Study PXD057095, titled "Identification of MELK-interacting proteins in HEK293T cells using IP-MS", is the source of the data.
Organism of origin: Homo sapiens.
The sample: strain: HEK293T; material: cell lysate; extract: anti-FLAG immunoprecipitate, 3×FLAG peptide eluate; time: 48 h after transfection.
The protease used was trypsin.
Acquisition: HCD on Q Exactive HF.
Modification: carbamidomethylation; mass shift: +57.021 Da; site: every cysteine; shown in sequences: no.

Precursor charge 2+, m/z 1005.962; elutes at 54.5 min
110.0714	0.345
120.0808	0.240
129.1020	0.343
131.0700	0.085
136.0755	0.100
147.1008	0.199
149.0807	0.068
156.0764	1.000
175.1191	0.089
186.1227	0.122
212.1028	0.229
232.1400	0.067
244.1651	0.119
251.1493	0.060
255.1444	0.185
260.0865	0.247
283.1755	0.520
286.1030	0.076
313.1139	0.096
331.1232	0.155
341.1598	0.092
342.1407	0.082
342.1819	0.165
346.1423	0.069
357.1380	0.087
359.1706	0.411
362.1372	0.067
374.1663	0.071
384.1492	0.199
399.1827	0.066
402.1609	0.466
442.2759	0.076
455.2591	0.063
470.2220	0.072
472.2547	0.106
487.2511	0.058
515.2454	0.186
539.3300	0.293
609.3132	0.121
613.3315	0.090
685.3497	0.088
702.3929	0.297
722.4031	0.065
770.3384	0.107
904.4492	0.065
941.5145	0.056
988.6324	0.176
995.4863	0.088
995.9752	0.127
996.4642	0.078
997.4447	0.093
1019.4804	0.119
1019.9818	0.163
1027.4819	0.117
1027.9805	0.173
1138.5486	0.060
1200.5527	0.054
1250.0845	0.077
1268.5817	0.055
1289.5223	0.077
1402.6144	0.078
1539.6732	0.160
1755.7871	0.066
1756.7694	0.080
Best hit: NPFIHLDDDCVTELSVH (99%)
Monoisotopic mass: 2009.9153 Da; Intensity explained: 37%; Bonds covered: 9 of 16; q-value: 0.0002; Source protein: Maternal embryonic leucine zipper kinase (MELK, Q14680); Location: 277-293
Annotated peaks: 156.0764 y1, 255.1444 y2, 455.2591 y4, 685.3497 y6, 1289.5223 y11, 1402.6144 y12, 1539.6732 y13, 770.3384 y13^2, 212.1028 b2, 359.1706 b3, 472.2547 b4, 609.3132 b5, 722.4031 b6, 1756.7694 b15, 341.1598 b3-H2O, 342.1407 b3-NH3, 997.4447 prec-NH3^2, 110.0714 immonium H, 120.0808 immonium F